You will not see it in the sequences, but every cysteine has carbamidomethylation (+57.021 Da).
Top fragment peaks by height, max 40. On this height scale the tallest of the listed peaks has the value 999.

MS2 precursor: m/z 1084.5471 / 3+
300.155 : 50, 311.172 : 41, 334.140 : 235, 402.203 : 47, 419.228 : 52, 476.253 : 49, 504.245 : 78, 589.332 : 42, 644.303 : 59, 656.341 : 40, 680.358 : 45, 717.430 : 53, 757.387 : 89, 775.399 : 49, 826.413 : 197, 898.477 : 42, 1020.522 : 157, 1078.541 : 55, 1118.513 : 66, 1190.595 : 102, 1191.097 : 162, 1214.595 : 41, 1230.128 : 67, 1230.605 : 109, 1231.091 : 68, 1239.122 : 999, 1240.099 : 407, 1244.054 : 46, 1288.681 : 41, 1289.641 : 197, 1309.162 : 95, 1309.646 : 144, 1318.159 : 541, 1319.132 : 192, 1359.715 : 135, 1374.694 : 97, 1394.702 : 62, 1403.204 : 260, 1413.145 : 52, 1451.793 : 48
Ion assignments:
1359.715	y12
680.358	y12^2
1020.522	y18^2
1190.595	y21^2
1239.122	y22^2
1289.641	y23^2
1318.159	y24^2
1374.694	y25^2
1403.204	y26^2
334.140	b3
504.245	b5
775.399	b8
1230.605	y22-NH3^2
1309.162	y24-H2O^2
1309.646	y24-NH3^2
1394.702	y26-NH3^2
656.341	b7-H2O
757.387	b8-H2O
476.253	a5
1078.541	p-H2O^3
300.155	internal GEI
419.228	internal FTVA
1191.097	y21^2 13C
First choice: FGEIGLGTPPQN(+0.98)FTVAFDTGSSNLWVPSRR - 0.70; else FGEIGLGTPPQ(+0.98)NFTVAFDTGSSNLWVPSRR - 0.20
Source protein: Napsin-A (NAPSA, O96009)
Position in protein: 79-108

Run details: The sample was sourced from Homo sapiens. Experimental condition: material: lung tissue; clinical group: adjacent non-malignant lung tissue; method: nanoLC-MS/MS, Q Exactive Plus, data-dependent, label-free. Acquired with HCD fragmentation.